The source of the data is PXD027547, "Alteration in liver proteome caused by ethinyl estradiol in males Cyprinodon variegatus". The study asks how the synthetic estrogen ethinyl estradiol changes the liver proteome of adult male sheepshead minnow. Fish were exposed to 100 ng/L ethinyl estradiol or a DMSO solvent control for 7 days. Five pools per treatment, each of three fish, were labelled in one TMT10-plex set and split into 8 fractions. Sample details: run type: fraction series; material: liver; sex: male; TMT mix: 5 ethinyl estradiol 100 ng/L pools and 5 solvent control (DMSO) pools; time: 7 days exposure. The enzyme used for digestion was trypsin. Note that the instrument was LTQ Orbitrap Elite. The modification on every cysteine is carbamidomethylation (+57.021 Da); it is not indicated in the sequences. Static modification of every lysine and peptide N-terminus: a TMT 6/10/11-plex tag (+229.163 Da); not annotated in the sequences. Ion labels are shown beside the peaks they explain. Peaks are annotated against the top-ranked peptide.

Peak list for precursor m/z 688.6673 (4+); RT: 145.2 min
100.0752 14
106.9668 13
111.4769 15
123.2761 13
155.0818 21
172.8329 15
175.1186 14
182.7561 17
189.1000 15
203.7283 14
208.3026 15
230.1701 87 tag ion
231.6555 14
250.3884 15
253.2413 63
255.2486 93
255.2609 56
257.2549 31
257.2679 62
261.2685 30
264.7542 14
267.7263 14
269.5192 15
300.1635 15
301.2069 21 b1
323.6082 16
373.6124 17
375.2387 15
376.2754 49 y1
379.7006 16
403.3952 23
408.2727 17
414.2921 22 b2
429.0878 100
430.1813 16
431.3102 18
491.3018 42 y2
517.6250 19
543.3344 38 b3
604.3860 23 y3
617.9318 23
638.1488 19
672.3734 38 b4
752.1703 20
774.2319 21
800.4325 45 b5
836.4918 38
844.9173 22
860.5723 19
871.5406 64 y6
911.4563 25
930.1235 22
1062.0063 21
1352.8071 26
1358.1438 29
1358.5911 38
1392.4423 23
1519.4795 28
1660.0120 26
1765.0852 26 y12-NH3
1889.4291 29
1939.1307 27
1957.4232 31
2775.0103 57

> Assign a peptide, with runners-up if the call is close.
AIEEQLGTEIKPIPGIIDK
Conf.: 99%
Could also be: -